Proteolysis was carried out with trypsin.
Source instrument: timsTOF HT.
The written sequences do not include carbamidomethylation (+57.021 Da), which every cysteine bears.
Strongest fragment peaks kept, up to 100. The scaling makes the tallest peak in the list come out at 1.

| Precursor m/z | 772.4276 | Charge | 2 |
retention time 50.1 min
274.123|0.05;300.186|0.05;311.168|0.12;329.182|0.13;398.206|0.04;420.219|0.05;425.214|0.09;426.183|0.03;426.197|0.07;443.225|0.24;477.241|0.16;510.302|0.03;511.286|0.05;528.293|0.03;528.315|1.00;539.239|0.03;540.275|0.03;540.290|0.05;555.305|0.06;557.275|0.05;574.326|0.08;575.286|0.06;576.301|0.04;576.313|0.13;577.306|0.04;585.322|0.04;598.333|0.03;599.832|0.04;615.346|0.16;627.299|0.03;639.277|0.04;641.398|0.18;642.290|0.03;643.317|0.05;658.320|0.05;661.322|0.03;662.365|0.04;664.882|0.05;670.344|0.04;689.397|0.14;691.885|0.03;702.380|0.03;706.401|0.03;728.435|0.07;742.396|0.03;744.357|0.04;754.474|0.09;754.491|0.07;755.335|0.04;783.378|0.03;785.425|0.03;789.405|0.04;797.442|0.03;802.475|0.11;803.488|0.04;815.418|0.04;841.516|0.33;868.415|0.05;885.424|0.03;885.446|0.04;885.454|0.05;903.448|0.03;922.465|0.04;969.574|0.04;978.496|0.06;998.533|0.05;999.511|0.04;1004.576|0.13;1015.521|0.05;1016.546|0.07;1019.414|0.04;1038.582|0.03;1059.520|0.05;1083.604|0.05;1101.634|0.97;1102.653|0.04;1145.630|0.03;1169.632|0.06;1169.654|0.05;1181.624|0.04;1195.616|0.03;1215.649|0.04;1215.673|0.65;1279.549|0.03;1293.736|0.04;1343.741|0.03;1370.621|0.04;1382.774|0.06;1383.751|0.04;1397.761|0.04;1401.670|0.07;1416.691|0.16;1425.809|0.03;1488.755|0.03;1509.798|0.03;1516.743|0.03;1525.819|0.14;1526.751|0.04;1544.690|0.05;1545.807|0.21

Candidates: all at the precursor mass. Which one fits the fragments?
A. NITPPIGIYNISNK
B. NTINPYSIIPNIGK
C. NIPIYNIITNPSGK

Option B. How many b and y ions does each candidate match? 5 for A, 14 for B and 1 for C.

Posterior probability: 0.99
Ions assigned:
528.315 → y5
1101.634 → y10
1215.673 → y11
841.516 → y8
443.225 → b4
641.398 → y6
329.182 → b3
1004.576 → y9
311.168 → b3-H2O
425.214 → b4-H2O
754.474 → y7
574.326 → internal-PYSII
426.197 → b4-NH3
1016.546 → b9
511.286 → y5-NH3
998.533 → b9-H2O
664.882 → y12(2+)
599.832 → y11-NH3(2+)
885.446 → b8-H2O
1397.761 → b13
999.511 → b9-NH3
706.401 → y13-H2O(2+)
540.275 → b5
903.448 → b8